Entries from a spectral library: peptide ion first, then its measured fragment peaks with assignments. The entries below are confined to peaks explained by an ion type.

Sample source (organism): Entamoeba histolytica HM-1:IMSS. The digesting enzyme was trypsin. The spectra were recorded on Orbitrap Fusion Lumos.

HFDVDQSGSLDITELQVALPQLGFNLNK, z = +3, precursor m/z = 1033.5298
261.16	11	y2
488.28	12	y4
499.23	8	b4
515.79	12	y9++
614.26	10	b5
657.80	9	b12++
692.37	19	y6
699.32	18	b13-H2O++
708.33	12	b13++
763.84	15	b14-H2O++
973.40	11	b9
1013.54	11	y9-NH3
1030.57	100	y9
1086.49	14	b10
1143.65	22	y10
1214.69	33	y11
1313.76	13	y12
1544.69	21	b14
1657.77	12	b15
Certainty: 99%

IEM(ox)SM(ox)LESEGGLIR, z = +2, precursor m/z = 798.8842
175.12	47	y1
215.14	34	a2
235.08	21	int M(ox)S
243.13	36	b2
259.07	10	int EM(ox)-H2O
277.09	15	int EM(ox)
288.20	13	y2
326.17	11	b3-CH4SO
390.17	22	b3
458.31	8	y4
459.19	9	b4-H2O
477.20	10	b4
515.33	37	y5
606.23	13	b5-H2O
624.24	9	b5
644.37	23	y6
645.82	12	y12-CH4SO++
677.82	10	y12++
731.40	93	y7
766.89	20	p-CH4SO++
842.44	14	y8-H2O
860.45	100	y8
973.53	86	y9
1056.57	22	y10-CH4SO
1120.56	22	y10
1143.60	57	y11-CH4SO
1207.60	37	y11
1290.64	21	y12-CH4SO
1354.63	10	y12
Certainty: 99%

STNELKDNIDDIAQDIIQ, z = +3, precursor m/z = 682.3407
161.09	13	a2
189.09	19	b2
243.13	14	y2-NH3
260.16	72	y2
315.13	89	int AQD
344.14	15	int IDD
357.18	23	int NEL
428.21	37	int DIAQ
432.17	12	b4
545.25	16	b5
614.78	20	b11-NH3++
623.28	49	b11++
788.38	12	b7
902.42	23	b8
1015.50	19	b9
1130.53	19	b10
1228.54	12	b11-NH3
1245.56	100	b11
1341.63	14	b12-NH3
1358.64	27	b12
1429.68	11	b13
1672.76	11	b15
Certainty: 99%

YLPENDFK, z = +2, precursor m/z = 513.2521
120.08	14	imm. F
129.10	24	y1-H2O
130.09	11	y1-NH3
136.08	100	imm. Y
147.11	18	y1
199.11	5	int PE-CO
227.10	7	int PE
249.16	55	a2
277.15	9	b2
294.18	18	y2
341.15	5	int PEN
375.18	23	y6++
391.20	5	y3-H2O
409.21	2	y3
456.17	26	int PEND
523.25	9	y4
603.24	5	int PENDF
652.29	10	y5
731.33	3	y6-H2O
749.34	59	y6
Certainty: 99%